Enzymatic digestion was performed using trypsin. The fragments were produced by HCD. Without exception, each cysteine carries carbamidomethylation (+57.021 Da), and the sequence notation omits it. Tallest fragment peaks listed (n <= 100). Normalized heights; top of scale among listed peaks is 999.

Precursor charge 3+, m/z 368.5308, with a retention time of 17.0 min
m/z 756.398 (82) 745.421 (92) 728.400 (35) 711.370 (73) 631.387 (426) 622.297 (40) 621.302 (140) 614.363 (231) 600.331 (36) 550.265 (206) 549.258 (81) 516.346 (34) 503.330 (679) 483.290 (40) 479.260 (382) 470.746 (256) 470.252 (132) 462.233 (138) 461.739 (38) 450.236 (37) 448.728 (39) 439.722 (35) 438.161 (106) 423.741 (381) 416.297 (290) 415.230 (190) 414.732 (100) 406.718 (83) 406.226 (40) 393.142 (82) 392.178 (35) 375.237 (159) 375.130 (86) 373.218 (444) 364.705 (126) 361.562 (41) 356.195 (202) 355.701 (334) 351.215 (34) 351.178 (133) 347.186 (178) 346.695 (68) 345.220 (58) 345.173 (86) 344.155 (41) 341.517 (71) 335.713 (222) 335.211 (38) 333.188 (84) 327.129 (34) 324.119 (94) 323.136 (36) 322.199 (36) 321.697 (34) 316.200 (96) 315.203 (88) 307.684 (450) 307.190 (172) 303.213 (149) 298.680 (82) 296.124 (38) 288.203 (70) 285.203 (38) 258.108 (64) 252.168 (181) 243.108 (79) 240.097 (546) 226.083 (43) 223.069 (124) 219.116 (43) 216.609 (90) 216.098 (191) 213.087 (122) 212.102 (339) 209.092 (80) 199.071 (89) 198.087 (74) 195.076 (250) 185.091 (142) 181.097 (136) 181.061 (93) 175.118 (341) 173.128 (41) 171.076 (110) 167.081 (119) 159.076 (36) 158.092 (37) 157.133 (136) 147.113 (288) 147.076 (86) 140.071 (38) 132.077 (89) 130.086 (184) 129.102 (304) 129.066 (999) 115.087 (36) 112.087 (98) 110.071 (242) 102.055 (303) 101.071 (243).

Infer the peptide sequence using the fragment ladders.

Neutral precursor mass: 1102.571 Da, from m/z 368.5308 at charge 3+.

y series, read from the C-terminus, starting from water plus a proton (19.018):
y1 147.113: +128.095 = K
y2 303.213: +156.100 = R
y3 416.297: +113.084 = L/I
y4 503.330: +87.033 = S
y5 631.387: +128.057 = Q
y6 745.421: +114.034 = N
From: last y ion; to: whole peptide (MH+); difference: 358.16 = a gap of unknown composition

Putting the steps together: (358.16 Da)NQSLRK. This is not a full sequence. Leu and Ile weigh the same, so both are written L.

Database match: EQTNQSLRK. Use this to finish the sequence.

358.16: EQT, 358.149 by calculation
Whole peptide: calculated 1102.573 Da, measured 1102.571.

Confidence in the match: 99%
Peak labels:
m/z 147.11: y1
m/z 303.21: y2
m/z 416.30: y3
m/z 503.33: y4
m/z 252.17: y4++
m/z 631.39: y5
m/z 316.20: y5++
m/z 745.42: y6
m/z 373.22: y6++
m/z 423.74: y7++
m/z 258.11: b2
m/z 129.10: y1-H2O
m/z 130.09: y1-NH3
m/z 285.20: y2-H2O
m/z 614.36: y5-NH3
m/z 307.19: y5-H2O++
m/z 307.68: y5-NH3++
m/z 728.40: y6-NH3
m/z 364.71: y6-NH3++
m/z 414.73: y7-H2O++
m/z 415.23: y7-NH3++
m/z 479.26: y8-NH3++
m/z 240.10: b2-H2O
m/z 102.06: a1
m/z 344.16: int(QTN)
m/z 101.07: immonium Q
m/z 112.09: immonium R-NH3